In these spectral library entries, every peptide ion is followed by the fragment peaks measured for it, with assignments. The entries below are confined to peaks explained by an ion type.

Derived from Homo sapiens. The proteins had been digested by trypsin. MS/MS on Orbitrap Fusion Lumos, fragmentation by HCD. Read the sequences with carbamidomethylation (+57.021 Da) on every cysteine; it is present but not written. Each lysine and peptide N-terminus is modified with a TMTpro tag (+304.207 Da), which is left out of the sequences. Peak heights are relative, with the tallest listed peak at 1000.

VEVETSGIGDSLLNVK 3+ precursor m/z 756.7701
```text
228.134	63 (LN internal);
260.088	63 (GDS internal);
305.214	64 (cleaved tag);
404.283	66 (b1);
451.320	1000 (y1);
533.326	162 (b2);
550.389	337 (y2);
632.393	235 (b3);
647.404	72 (y3-NH3);
664.432	529 (y3);
760.489	75 (y4-NH3);
761.436	338 (b4);
777.515	383 (y4);
844.471	54 (b5-H2O);
862.484	271 (b5);
890.599	47 (y5);
921.521	40 (a6);
931.506	71 (b6-H2O);
949.517	171 (b6);
988.528	217 (b7-H2O);
1006.537	752 (b7);
1091.626	56 (a8);
1119.621	222 (b8);
1149.678	71 (y8);
1176.639	45 (b9);
1291.673	48 (b10);
1360.692	106 (b11-H2O)
```
Assignment confidence: 99%

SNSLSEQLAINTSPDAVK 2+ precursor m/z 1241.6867
```text
305.214	86 (cleaved tag);
392.246	109 (b1);
451.320	1000 (y1);
506.290	150 (b2);
550.389	213 (y2);
565.327	72 (a3);
593.322	217 (b3);
621.426	584 (y3);
678.411	126 (a4);
688.395	83 (b4-H2O);
706.406	304 (b4);
775.426	71 (b5-H2O);
793.437	221 (b5);
833.505	831 (y5);
904.471	46 (b6-H2O);
920.537	317 (y6);
922.479	334 (b6);
1003.577	51 (y7-H2O);
1021.584	275 (y7);
1050.539	590 (b7);
1135.627	697 (y8);
1145.610	74 (b8-H2O);
1146.598	95 (b8-NH3);
1163.622	609 (b8);
1217.638	68 (b9-NH3);
1232.678	156 (precursor-H2O++);
1234.660	844 (b9);
1248.712	283 (y9);
1319.748	336 (y10);
1329.727	55 (b10-H2O);
1347.743	504 (b10);
1432.835	151 (y11);
1461.788	144 (b11);
1560.888	73 (y12);
1562.830	128 (b12);
1631.859	76 (b13-H2O);
1649.867	155 (b13);
1844.922	49 (b15-NH3)
```
Assignment confidence: 99%

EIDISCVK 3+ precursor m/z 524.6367
```text
183.113	10 (IS-H2O internal);
201.123	29 (IS internal);
220.075	18 (SC-CO internal);
229.118	25 (ID internal);
232.111	81 (CV-CO internal);
248.070	57 (SC internal);
260.106	11 (CV internal);
275.698	10 (y2++);
305.215	31 (cleaved tag);
355.714	23 (y3++);
434.257	143 (b1);
451.320	731 (y1);
519.346	13 (a2);
547.342	112 (b2);
550.389	358 (y2);
644.357	11 (b3-H2O);
662.368	1000 (b3);
710.419	128 (y3);
747.457	20 (a4);
775.452	169 (b4);
779.441	12 (y4-H2O);
797.451	81 (y4);
834.490	10 (a5);
844.473	157 (b5-H2O);
862.484	95 (b5);
994.519	21 (a6);
1004.503	15 (b6-H2O);
1022.514	27 (b6)
```
Assignment confidence: 99%

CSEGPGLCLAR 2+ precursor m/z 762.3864
```text
158.092	79 (y1-NH3);
175.119	386 (y1);
229.130	55 (y2-NH3);
246.156	74 (y2);
305.214	116 (cleaved tag);
342.214	53 (y3-NH3);
359.240	61 (y3);
437.251	63 (a1);
465.246	227 (b1);
519.271	75 (y4);
552.278	108 (b2);
653.325	92 (a3);
681.321	382 (b3);
738.342	256 (b4);
753.380	159 (precursor-H2O++);
769.403	83 (y7-NH3);
786.429	143 (y7);
826.425	138 (y8-NH3);
843.450	1000 (y8);
892.415	315 (b6);
972.493	135 (y9);
977.505	89 (a7);
1005.499	282 (b7);
1059.524	446 (y10);
1165.529	156 (b8);
1278.620	120 (b9)
```
Assignment confidence: 99%